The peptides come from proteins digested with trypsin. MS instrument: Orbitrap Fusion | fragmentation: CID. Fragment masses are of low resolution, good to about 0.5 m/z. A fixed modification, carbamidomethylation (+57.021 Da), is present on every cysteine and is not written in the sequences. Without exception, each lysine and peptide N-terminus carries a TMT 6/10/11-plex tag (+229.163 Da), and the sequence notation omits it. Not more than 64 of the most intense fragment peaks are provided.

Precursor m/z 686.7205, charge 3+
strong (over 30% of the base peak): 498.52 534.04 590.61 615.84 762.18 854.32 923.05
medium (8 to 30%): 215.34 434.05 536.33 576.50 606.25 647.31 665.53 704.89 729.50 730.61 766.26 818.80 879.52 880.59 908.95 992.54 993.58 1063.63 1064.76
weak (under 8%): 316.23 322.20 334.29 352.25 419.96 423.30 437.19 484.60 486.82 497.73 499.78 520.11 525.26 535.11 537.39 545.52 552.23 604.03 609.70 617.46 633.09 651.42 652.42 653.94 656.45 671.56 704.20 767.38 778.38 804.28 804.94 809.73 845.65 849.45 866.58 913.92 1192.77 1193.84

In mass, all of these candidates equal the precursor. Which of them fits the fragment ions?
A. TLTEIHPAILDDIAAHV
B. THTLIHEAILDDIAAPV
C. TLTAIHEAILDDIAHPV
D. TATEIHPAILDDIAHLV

C; TLTAIHEAILDDIAHPV.

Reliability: confident
Peak labels: [(215.34, "y2"), (334.29, "y3-H2O"), (352.25, "y3"), (423.30, "y4"), (434.05, "b6(2+)"), (498.52, "b7(2+)"), (534.04, "b8(2+)"), (536.33, "y5"), (537.39, "y5 13C"), (545.52, "b3"), (590.61, "b9(2+)"), (615.84, "b15(3+)"), (647.31, "b10(2+)"), (651.42, "y6"), (652.42, "y6 13C"), (656.45, "y12-H2O(2+)"), (665.53, "y12(2+)"), (704.89, "b11(2+)"), (729.50, "b5"), (730.61, "b5 13C"), (762.18, "b12(2+)"), (766.26, "y7"), (767.38, "y7 13C"), (818.80, "b13(2+)"), (854.32, "b14(2+)"), (866.58, "b6"), (879.52, "y8"), (880.59, "y8 13C"), (992.54, "y9"), (1063.63, "y10"), (1192.77, "y11")]